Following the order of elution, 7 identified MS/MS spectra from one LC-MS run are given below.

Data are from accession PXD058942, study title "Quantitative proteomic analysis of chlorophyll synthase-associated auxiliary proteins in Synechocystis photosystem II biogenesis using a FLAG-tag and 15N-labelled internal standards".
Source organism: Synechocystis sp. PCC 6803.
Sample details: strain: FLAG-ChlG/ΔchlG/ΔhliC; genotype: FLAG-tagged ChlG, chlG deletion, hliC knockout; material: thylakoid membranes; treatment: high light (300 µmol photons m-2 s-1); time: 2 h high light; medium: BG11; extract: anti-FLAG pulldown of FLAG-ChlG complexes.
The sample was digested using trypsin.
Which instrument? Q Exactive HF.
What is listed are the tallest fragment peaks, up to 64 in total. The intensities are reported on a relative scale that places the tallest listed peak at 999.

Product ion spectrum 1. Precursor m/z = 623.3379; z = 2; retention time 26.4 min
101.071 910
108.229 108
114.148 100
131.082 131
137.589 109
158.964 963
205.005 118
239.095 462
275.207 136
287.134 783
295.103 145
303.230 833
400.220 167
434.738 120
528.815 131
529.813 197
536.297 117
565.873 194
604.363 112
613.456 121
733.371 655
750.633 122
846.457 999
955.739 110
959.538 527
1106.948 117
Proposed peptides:
  SAQILAEEEKK, high, 90%
Matched peaks:
mz,ion
101.07,imm. Q
131.08,a2
275.21,y2
287.13,b3
400.22,b4
733.37,y6
846.46,y7
959.54,y8

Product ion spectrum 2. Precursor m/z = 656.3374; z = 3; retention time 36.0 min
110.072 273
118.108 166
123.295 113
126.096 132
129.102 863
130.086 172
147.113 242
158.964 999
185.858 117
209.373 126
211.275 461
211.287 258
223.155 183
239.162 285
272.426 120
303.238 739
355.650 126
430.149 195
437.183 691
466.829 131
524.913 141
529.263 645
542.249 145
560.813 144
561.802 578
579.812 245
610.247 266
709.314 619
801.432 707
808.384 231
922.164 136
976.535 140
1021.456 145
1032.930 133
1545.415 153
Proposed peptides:
  HLDEDVVTEKPDTEVIK, high, 90%
Matched peaks:
mz,ion
110.07,imm. H
129.10,y1-H2O
130.09,y1-NH3
147.11,y1
223.16,a2
542.25,internal PDTEV
610.25,b5
709.31,b6
801.43,y7
808.38,b7

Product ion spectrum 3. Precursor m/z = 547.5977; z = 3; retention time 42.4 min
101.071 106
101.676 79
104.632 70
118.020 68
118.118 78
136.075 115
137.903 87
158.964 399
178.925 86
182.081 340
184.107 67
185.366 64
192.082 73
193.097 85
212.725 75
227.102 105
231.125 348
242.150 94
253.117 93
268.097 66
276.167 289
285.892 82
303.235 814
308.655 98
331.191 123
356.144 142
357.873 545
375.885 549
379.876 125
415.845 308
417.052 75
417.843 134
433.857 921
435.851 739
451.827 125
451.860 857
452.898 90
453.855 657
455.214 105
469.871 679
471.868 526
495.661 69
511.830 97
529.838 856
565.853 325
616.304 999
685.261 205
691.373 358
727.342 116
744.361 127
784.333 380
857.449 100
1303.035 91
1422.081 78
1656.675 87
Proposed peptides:
  VDDPEEVLQPNETR, high, 90%
Matched peaks:
mz,ion
101.07,imm. Q
276.17,y2
308.66,y5^2+
616.30,y5
685.26,b6
727.34,y6-NH3
744.36,y6
784.33,b7
857.45,y7

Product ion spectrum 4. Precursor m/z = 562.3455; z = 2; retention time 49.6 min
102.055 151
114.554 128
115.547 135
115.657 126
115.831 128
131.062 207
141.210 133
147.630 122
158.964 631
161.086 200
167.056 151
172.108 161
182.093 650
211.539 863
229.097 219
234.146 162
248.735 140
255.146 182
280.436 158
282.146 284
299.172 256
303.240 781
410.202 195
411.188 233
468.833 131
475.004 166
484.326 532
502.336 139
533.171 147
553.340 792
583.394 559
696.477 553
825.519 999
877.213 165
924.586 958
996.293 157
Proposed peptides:
  QAVELVIVPR, very high, 99%
Matched peaks:
mz,ion
102.06,imm. E
172.11,a2
182.09,b2-H2O
255.15,y2-NH3
282.15,b3-NH3
299.17,b3
410.20,b4-H2O
411.19,b4-NH3
484.33,y4
553.34,parent-H2O^2+
583.39,y5
696.48,y6
825.52,y7
924.59,y8

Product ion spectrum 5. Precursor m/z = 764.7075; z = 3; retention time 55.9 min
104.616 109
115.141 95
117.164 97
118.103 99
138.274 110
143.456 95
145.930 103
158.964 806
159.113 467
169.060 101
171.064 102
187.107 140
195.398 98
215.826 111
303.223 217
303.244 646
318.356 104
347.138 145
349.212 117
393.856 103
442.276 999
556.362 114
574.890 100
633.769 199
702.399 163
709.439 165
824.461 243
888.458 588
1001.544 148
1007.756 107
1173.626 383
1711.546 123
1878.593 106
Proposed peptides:
  SVC[+57.0215]EPM[+15.9949]QTGITAIDAM[+15.9949]IPIGR, high, 90%
Matched peaks:
mz,ion
159.11,a2
187.11,b2
347.14,b3
442.28,y4
702.40,y6
824.46,y8-CH4SO
888.46,y8
1001.54,y9
1173.63,y11

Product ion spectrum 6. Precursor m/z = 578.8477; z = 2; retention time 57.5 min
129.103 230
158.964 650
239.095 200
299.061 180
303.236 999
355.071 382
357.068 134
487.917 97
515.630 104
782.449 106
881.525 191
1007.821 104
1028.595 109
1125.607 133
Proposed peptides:
  KFVFFSILR, high, 90%
Matched peaks:
mz,ion
782.45,y6
881.53,y7
1028.60,y8

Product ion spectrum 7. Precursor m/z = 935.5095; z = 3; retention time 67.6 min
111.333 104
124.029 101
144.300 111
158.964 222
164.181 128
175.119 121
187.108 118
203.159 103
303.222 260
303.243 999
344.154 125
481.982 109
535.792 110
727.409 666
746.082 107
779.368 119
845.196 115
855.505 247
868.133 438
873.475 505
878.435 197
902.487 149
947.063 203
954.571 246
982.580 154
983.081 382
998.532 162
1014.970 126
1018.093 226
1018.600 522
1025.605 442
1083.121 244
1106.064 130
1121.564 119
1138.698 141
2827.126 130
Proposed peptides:
  VSPDNQEAANVSEVLLLAVKPQVLDR, high, 90%
Matched peaks:
mz,ion
175.12,y1
187.11,b2
727.41,y6
855.51,y7
873.48,y24^3+
902.49,y25^3+
947.06,y17^2+
954.57,y8
982.58,y18^2+
1018.09,y19^2+
1018.60,y19^2+ iso1
1025.61,y9
1138.70,y10